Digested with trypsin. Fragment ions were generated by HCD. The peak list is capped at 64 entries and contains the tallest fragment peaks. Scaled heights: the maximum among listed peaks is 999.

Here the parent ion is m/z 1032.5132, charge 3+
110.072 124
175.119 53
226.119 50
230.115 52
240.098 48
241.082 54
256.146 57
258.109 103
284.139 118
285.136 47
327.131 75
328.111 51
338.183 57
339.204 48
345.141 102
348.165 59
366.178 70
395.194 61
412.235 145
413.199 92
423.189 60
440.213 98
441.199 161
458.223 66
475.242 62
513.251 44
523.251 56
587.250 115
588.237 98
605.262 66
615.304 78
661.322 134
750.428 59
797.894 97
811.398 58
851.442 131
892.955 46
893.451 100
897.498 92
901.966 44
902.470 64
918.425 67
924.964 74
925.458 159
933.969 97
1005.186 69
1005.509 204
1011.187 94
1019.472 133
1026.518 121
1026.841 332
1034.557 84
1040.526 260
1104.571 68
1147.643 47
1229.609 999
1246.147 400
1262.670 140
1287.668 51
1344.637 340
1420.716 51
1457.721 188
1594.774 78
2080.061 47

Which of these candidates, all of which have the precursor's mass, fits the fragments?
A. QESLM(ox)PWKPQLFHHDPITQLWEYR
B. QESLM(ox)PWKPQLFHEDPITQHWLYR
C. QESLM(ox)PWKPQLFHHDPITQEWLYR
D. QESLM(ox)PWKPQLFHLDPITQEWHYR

D.

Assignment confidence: 99%
Assignments:
1229.61 → y9
1246.15 → y19^2
1344.64 → y10
1026.84 → precursor-NH3^3
1040.53 → y16^2
1457.72 → y11
441.20 → b4-NH3
925.46 → b15-NH3^2
412.24 → internal-PWK
661.32 → y4
1019.47 → y7
110.07 → immonium H
1026.52 → precursor-H2O^3
284.14 → internal-PW
587.25 → b5-H2O
258.11 → b2
345.14 → b3
588.24 → b5-NH3
440.21 → b4-H2O
933.97 → b15^2
797.89 → y12^2
1011.19 → precursor-CH4SO^3
615.30 → y9^2
1594.77 → y12
327.13 → b3-H2O
924.96 → b15-H2O^2
366.18 → internal-HLD
1104.57 → y17^2
918.43 → y6
458.22 → b4
605.26 → b5
475.24 → y3
750.43 → internal-PWKPQL
811.40 → b13-NH3^2
338.18 → y2
256.15 → internal-PW-CO
241.08 → b2-NH3
175.12 → y1
230.12 → a2
328.11 → b3-NH3
226.12 → internal-PQ
339.20 → internal-PQL
240.10 → b2-H2O
2080.06 → y16
285.14 → internal-FH
513.25 → internal-FHLD